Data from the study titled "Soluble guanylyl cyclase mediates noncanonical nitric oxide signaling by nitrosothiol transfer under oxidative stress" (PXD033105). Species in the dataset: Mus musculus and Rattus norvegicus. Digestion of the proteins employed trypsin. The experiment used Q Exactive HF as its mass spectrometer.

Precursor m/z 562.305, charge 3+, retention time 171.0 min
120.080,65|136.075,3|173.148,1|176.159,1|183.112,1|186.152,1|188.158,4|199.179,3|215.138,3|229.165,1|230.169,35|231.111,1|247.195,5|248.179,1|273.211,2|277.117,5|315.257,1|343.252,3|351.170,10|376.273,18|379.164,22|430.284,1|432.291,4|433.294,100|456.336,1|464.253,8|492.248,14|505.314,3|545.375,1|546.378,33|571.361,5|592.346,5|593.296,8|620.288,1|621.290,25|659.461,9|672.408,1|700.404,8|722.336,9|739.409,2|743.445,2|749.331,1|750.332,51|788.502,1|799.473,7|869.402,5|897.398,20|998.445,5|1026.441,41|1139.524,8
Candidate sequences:
1. [TMT6plex]-C[Methylthio]LEEFELLGK[TMT6plex]: near certain, 99%
Chemical formula: C70[13C]8H127N13[15N]2O21S2
Matched intensity: 87%
Cleavages seen: 9 of 9
Precursor neutral mass: 1683.893 Da
Peaks accounted for: 376.273 y1 | 433.294 y2 | 546.378 y3 | 659.461 y4 | 788.502 y5 | 379.164 b1 | 492.248 b2 | 621.290 b3 | 750.332 b4 | 897.398 b5 | 1026.441 b6 | 1139.524 b7 | 351.170 a1 | 464.253 a2 | 593.296 a3 | 722.336 a4 | 869.402 a5 | 998.445 a6 | 277.117 internal-EF | 120.080 imm(F) | 230.169 whole tag
Likely also present: [TMT6plex]-LLDEVFFSEK[TMT6plex] (3+, m/z 562.32): 456.336 b2 | 505.314 y2 | 571.361 b3 | 592.346 y3 | 700.404 b4 | 739.409 y4 | 799.473 b5